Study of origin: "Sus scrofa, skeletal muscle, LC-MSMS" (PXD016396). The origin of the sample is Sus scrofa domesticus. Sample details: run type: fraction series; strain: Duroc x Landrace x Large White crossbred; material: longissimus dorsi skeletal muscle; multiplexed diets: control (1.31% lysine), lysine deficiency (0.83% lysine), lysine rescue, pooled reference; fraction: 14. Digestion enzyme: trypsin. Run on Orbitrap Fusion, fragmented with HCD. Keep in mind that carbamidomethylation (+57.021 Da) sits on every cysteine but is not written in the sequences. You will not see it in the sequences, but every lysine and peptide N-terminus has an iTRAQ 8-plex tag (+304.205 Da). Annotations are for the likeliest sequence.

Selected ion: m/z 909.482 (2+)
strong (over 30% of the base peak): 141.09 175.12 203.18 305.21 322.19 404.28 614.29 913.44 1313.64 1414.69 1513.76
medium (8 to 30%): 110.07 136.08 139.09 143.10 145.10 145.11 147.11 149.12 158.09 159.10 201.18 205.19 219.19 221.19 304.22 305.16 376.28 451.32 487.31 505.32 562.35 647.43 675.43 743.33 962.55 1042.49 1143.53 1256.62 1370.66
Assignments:
404.28: b1
1414.69: y12
322.19: y2
913.44: y7
175.12: y1
614.29: y4
1313.64: y11
376.28: a1
1143.53: y9
136.08: imm(Y)
562.35: b3
305.16: y2-NH3
1042.49: y8
675.43: b4
962.55: b7
505.32: b2
158.09: y1-NH3
1256.62: y10
487.31: b2-H2O
743.33: y5
Proposed sequence: VTGLTEGLEYEFR
How sure: 0.99
Modified residues: only the fixed ones; Theoretical neutral mass: 1816.9514 Da; Cleavages seen: 11 of 12; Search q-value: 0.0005; Neutral mass: 1816.949 Da; Order not fixed by the main ion series: Y10-E11